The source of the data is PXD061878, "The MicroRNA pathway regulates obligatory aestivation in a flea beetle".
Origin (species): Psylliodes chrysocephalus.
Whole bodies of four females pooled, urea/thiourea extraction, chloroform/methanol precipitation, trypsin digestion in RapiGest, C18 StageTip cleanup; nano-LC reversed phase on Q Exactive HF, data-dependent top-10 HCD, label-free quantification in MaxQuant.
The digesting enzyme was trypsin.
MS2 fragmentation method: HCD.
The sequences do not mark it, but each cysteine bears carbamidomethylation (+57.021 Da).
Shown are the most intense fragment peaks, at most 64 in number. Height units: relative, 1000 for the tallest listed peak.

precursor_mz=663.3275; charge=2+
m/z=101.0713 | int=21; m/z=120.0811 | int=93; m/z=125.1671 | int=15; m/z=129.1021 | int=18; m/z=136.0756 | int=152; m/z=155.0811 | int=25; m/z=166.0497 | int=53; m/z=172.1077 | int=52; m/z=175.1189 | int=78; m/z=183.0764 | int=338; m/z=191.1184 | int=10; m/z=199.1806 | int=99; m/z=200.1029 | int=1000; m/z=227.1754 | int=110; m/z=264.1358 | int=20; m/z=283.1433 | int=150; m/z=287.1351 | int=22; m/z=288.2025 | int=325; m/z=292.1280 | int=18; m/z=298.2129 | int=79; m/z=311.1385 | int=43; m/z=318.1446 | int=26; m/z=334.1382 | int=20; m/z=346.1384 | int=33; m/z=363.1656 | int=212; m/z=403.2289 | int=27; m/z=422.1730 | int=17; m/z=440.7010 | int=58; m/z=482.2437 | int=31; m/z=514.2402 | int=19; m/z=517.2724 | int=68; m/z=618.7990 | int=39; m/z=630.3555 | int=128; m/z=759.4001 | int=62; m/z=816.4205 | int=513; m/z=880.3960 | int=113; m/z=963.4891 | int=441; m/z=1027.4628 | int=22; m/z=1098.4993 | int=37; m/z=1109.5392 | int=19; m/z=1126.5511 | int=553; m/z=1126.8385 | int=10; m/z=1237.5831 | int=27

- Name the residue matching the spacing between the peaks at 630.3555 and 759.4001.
  Peak-to-peak difference 129.0446; matches glutamate (E), residue mass 129.0426.

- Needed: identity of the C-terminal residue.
  Residue: arginine (R).

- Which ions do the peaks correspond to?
  y1 +R at 175.1189; y2 +L at 288.2025; y3 +D at 403.2289; y4 +N at 517.2724; y5 +L at 630.3555; y6 +E at 759.4001; y7 +G at 816.4205; y8 +F at 963.4891; y8++ at 482.2437; y9 +Y at 1126.5511; b2 +AQ at 200.1029; b3 +Y at 363.1656; y10-NH3 at 1237.5831; y10-H2O++ at 618.7990; b2-NH3 at 183.0764; b3-NH3 at 346.1384; a2 at 172.1077; int QY-CO at 264.1358; int YF-CO at 283.1433; int QY at 292.1280; int YF at 311.1385; int FGE at 334.1382; imm(Q) at 101.0713; imm(F) at 120.0811; imm(Y) at 136.0756

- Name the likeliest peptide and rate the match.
  AQYFGELNDLR
Assignment confidence: near certain, 99%

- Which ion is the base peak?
  The peak at m/z 200.1029 is assigned to b2, which represents the first 2 residues (AQ), charge 1+.